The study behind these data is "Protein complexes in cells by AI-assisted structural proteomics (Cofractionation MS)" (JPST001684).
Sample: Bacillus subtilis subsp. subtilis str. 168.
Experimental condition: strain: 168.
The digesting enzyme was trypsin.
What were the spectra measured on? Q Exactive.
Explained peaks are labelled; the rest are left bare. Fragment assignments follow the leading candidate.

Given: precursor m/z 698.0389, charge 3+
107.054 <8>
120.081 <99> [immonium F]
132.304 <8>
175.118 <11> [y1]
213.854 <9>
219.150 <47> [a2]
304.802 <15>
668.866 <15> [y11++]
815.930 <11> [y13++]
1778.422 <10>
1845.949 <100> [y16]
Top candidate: VFGGTFFVFSDYLRPAIR
Est. probability: 0.60
Could also be: another sequence or form (0.40)
Measured neutral mass: 2091.095 Da